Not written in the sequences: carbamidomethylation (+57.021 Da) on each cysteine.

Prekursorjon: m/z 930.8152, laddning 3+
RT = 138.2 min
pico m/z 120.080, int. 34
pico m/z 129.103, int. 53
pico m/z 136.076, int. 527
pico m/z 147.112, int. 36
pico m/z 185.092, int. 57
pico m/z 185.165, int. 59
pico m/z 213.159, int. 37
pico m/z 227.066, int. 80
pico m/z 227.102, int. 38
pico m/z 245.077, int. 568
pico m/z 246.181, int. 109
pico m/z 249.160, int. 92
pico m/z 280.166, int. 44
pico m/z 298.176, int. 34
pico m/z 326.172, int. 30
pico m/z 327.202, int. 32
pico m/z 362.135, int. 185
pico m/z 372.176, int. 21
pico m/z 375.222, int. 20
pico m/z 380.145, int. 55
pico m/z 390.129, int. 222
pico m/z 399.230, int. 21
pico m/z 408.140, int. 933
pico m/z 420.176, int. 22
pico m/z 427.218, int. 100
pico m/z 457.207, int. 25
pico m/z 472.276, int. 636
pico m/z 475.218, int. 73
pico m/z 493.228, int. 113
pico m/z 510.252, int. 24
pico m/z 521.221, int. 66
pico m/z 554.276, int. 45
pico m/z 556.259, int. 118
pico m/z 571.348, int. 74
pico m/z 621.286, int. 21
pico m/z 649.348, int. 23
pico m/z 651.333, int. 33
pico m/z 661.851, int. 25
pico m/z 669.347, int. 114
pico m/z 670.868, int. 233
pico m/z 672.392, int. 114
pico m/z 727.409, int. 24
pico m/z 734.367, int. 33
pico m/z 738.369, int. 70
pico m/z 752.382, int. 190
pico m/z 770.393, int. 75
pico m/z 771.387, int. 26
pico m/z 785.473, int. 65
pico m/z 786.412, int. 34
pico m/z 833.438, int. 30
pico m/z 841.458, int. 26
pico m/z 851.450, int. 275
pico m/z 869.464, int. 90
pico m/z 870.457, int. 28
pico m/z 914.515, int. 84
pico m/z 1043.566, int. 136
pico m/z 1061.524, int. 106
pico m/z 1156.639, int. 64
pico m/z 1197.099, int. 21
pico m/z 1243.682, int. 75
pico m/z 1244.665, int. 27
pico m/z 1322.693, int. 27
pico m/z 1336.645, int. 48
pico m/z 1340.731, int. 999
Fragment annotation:
mz,ion
147.112,y(1) +K
246.181,y(2) +V
375.222,y(3) +E
621.286,y(5) +MD
734.367,y(6) +I
1336.645,y(11)
1061.524,y(18)^2+
1197.099,y(21)^2+ +SAL
213.159,b(2) +VL
327.202,b(3) +N
129.103,y(1)-H2O
185.165,a(2)
120.080,immonium F
Match: VLNASALPMLGHLHPEFTQIMDEVK
Conf.: 90%
Could also be: none
Modified residues: none | Share of listed intensity explained: 8% | Backbone bonds with an ion: 10 of 24 | Protein: Alanine--glyoxylate aminotransferase (DPMN_128970, A0A9D4H855) | Residues: 82-106 | Order taken from the database: V1-L2, S5-L7, P8-H14, P15-Q19, M21-D22

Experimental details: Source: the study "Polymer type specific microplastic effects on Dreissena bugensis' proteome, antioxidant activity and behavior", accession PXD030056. The material is from Dreissena rostriformis bugensis. Recorded for this sample: material: digestive gland. The protease used was trypsin. Instrument: Q Exactive HF-X.